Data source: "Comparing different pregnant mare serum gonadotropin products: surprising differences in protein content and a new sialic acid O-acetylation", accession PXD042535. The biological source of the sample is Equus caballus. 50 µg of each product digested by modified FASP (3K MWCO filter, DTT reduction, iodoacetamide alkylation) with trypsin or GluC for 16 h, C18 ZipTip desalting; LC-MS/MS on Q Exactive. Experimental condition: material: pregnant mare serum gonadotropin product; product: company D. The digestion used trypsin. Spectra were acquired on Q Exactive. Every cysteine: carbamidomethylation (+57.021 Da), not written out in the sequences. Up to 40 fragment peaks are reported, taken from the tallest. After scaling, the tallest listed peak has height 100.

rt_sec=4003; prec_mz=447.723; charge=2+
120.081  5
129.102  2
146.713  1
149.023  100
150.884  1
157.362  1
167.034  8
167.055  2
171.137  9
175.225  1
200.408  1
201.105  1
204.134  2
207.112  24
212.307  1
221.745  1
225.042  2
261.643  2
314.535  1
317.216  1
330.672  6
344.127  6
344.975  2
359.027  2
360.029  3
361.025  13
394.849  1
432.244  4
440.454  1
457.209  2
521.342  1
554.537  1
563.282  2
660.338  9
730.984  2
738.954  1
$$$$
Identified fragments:
- 204.134: y2 +GK
- 317.216: y3 +I
- 432.244: y4 +D
- 563.282: y5 +M
- 660.338: y6 +P
- 330.672: y6++
- 129.102: y1-H2O
- 207.112: a2
- 344.127: internal PMD
- 457.209: internal PMDI
- 120.081: imm. F
First choice: SFPMDIGK
Conf.: secure
Monoisotopic mass: 893.4317 Da; Cleavages seen: 5 of 7; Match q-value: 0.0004; Protein match: Coagulation factor V (F5, F7DZ01); Organism: Equus caballus